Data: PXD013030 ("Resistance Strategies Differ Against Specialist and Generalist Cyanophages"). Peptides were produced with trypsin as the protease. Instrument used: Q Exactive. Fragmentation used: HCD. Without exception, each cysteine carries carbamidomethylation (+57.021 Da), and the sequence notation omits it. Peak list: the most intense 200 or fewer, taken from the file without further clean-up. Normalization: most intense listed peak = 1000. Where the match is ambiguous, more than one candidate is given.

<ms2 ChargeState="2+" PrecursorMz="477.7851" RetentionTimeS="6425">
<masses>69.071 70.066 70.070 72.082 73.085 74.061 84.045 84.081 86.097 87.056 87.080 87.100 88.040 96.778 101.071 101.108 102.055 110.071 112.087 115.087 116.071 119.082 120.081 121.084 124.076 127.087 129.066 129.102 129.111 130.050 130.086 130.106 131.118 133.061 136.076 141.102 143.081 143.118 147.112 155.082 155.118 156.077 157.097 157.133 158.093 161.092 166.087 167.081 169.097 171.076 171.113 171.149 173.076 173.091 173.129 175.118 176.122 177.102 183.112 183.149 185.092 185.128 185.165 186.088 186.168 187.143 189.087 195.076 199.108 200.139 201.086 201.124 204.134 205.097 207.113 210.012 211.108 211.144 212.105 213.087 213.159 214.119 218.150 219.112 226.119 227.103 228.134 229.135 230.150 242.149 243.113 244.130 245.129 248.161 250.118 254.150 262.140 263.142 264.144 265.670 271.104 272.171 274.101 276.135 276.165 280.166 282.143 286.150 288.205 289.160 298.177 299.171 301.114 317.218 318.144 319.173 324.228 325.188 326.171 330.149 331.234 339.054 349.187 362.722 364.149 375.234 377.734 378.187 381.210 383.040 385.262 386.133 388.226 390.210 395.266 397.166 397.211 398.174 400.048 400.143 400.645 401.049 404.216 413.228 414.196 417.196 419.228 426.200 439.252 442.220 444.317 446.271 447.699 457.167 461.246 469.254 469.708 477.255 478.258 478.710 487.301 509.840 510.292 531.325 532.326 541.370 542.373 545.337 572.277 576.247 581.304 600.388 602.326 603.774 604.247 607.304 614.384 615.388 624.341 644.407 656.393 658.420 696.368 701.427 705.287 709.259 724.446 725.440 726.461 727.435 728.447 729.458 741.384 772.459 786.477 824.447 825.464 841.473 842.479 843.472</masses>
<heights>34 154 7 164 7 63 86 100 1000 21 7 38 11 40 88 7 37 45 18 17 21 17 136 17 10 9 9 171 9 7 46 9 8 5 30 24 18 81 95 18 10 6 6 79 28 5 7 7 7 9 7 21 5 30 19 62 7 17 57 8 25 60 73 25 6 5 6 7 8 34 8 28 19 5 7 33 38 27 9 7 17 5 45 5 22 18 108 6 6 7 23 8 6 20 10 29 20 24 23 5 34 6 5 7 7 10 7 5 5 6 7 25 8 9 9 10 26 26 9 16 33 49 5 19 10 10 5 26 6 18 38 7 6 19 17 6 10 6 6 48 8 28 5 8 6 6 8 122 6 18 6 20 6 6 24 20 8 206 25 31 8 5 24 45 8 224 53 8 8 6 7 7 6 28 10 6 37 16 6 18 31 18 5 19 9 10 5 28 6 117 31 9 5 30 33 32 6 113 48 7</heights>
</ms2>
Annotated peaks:
mz,ion
70.066,imm P
84.081,imm K-NH3
86.097,imm L/I
87.056,imm N
87.100,imm L/I M+1
88.040,imm D
101.108,imm K
129.102,y1-H2O
130.086,y1-NH3
147.112,y1
157.133,int LA-CO
158.093,int NA-CO
183.149,int PL-CO
185.092,int DP-CO
185.128,int LA
186.088,int NA
200.139,a2
201.124,y2-NH3
211.108,b2-NH3
211.144,int PL
213.087,int DP
218.150,y2
228.134,b2
229.135,b2 M+1
282.143,b3-NH3
299.171,b3
301.114,int NAD
324.228,int PLL
326.171,int DPL
331.234,y3
395.266,int PLLA
397.211,int ADPL
414.196,b4
439.252,int DPLL
444.317,y4
541.370,y5
542.373,y5 M+1
607.304,b6-NH3
624.341,b6
656.393,y6
727.435,y7
824.447,y8-NH3
841.473,y8
842.479,y8 M+1
Putative peptide: INADPLLAK
Certainty: 99%
Mods: none
Chemical formula: C43H75N11O13
Monoisotopic mass: 953.5546 Da
Error: +1.1 ppm
Intensity explained: 48%
Backbone bonds with an ion: 8 of 8
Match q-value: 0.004
Precursor neutral mass: 953.556 Da
Specificity: one end was not made by the enzyme
Residues the ladder does not order: none